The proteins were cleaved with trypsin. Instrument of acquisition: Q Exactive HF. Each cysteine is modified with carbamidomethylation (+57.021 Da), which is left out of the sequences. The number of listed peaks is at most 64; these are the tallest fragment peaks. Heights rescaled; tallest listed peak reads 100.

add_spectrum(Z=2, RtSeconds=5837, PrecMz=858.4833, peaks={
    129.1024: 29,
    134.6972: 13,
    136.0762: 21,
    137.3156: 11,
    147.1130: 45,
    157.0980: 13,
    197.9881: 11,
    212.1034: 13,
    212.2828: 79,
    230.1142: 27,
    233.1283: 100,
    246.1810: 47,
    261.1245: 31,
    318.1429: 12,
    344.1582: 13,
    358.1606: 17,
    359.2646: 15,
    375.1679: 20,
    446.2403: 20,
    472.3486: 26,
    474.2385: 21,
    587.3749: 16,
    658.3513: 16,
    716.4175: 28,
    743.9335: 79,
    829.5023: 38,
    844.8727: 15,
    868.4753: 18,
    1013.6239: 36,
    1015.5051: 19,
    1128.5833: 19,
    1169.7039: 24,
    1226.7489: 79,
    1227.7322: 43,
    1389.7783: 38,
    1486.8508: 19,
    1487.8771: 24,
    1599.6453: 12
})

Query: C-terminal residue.
Lysine (K)

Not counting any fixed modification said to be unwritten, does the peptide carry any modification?
Yes, the peptide has propionylation on K9.

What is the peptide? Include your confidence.
GATPYGGVK(prop)LEDLIVK - 90%

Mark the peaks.
int PY-CO = 233.1283, y13 2+ = 743.9335, y2 = 246.1810, y1 = 147.1130, y7 = 829.5023, y8 = 1013.6239, int PY = 261.1245, y1-H2O = 129.1024, y6 = 716.4175, b3 = 230.1142, y4 = 472.3486, y10 = 1169.7039, imm(Y) = 136.0762, int PYGG = 375.1679, y13 = 1486.8508, int LED = 358.1606, y5 = 587.3749, int PYGGVK(prop) = 658.3513, y3 = 359.2646, int GV = 157.0980, b3-H2O = 212.1034, int PYG = 318.1429

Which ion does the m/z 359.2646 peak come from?
What appears at m/z 359.2646 is y3, namely the last 3 residues (IVK), charge 1+.